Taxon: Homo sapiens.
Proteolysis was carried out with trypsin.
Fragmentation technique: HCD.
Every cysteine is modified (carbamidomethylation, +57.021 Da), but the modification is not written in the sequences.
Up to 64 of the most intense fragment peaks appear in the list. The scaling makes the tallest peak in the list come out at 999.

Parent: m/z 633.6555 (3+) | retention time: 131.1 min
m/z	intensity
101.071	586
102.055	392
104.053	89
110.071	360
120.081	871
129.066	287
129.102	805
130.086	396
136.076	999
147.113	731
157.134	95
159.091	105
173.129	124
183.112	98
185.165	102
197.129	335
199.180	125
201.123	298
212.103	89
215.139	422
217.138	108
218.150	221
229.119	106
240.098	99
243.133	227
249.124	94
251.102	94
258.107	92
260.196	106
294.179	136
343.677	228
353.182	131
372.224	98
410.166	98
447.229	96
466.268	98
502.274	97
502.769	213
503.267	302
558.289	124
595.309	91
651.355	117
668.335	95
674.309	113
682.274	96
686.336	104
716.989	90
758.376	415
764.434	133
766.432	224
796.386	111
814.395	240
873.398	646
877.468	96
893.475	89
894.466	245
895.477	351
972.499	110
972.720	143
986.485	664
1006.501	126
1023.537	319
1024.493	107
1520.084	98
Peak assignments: y1 at 147.113; y2 at 218.150; y3++ at 183.112; y4 at 466.268; y5 at 595.309; y6 at 758.376; y7 at 873.398; y8 at 986.485; b5 at 558.289; y1-H2O at 129.102; y1-NH3 at 130.086; y2-NH3 at 201.123; b2-NH3 at 240.098; b6-H2O at 668.335; b8-H2O at 796.386; a1 at 101.071; int. AG at 129.066; int. LD at 229.119; int. TF at 249.124; imm. E at 102.055; imm. F at 120.081; imm. Y at 136.076
Candidates, best first:
#1 QQTSLQAGVLDYETFAK (confidence 0.99)
Molecular formula: C84H131N21O29 | Calculated monoisotopic mass: 1897.9422 Da | Share of listed intensity explained: 55% | Cleavages seen: 9 of 16 | Source protein: Nesprin-1 (SYNE1, Q8NF91) | Position in protein: 7343-7359 | Species: Homo sapiens | Stretches of unproven order: Q1-L5, Q6-V9